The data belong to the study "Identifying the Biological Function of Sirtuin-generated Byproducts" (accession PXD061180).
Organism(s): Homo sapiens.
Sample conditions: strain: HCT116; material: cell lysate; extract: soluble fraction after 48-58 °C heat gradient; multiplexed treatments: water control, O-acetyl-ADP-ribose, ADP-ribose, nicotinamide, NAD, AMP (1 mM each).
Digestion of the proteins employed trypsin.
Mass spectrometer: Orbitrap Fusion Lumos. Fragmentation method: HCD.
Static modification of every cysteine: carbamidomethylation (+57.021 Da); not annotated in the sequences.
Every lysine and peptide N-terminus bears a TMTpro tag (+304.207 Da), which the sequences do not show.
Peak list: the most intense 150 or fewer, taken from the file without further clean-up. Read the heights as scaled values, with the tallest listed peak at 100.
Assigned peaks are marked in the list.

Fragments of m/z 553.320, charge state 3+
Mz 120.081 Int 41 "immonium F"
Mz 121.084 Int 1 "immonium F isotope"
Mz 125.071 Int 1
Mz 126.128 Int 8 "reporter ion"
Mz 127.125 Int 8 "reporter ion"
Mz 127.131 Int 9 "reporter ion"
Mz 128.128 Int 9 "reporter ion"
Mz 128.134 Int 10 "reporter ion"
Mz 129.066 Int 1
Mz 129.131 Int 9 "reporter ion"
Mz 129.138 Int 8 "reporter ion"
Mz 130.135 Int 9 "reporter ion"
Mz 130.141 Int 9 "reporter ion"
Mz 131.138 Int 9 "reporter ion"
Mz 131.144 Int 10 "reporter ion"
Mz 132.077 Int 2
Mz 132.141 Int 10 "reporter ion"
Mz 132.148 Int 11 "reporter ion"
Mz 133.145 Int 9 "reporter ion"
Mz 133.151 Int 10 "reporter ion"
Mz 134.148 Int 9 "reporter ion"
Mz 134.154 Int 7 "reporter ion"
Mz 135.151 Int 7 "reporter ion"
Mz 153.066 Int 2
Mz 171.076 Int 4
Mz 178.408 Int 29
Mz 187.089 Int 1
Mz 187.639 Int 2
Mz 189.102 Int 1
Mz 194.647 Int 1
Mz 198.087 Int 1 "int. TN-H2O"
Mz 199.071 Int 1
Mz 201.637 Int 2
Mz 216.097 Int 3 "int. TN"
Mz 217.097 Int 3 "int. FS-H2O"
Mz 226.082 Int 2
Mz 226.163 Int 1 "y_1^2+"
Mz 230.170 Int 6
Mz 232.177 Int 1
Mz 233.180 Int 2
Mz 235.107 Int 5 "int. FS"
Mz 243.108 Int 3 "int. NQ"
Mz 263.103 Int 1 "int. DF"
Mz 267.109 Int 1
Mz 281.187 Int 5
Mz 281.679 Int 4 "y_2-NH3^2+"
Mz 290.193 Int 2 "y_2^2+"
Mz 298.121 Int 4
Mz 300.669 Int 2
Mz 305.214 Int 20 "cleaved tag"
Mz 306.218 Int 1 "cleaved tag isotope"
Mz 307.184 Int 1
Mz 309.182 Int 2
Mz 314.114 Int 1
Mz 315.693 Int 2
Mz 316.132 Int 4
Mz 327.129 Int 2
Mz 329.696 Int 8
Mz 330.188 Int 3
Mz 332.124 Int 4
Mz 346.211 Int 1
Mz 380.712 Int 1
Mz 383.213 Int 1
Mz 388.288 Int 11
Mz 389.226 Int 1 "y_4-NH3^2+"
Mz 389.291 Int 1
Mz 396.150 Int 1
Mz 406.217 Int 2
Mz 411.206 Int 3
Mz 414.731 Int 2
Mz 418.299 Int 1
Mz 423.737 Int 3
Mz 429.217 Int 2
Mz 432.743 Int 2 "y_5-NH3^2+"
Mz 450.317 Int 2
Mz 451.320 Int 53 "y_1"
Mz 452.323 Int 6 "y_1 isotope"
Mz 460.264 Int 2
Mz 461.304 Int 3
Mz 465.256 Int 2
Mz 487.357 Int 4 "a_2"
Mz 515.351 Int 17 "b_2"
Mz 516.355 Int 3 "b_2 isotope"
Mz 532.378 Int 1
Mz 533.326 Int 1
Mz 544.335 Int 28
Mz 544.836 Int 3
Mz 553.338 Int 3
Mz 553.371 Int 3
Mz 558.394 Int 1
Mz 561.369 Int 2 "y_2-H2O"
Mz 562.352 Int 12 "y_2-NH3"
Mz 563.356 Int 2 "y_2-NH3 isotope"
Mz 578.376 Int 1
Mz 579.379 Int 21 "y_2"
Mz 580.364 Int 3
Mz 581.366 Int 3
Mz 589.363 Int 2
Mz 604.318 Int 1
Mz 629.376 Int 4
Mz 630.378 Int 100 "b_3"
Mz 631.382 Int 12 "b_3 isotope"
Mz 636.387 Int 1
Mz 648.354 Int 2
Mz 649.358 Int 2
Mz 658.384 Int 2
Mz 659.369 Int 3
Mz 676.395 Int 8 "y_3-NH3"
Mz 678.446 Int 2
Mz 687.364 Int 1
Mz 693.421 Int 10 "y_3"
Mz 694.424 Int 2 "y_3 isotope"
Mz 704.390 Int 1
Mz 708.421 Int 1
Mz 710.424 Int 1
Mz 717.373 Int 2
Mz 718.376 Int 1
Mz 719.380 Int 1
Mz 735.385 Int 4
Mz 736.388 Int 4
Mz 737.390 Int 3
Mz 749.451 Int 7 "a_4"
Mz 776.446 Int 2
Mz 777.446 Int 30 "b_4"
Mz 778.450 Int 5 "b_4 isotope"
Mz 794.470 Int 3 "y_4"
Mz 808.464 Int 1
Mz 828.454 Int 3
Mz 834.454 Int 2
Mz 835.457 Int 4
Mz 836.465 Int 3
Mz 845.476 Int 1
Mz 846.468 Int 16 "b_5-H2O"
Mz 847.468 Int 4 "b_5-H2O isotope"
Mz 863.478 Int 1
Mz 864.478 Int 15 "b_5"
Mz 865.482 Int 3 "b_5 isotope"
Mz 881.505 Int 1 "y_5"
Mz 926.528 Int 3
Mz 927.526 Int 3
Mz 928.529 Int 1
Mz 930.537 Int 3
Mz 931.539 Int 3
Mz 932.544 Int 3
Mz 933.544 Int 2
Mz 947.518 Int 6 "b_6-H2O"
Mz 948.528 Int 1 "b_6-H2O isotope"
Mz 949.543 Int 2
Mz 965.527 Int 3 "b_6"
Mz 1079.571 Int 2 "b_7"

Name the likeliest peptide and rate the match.
PLDFSTNQK (prob. 99%)

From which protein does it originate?
WD repeat and HMG-box DNA-binding protein 1 (WDHD1, O75717), residues 1112 to 1120.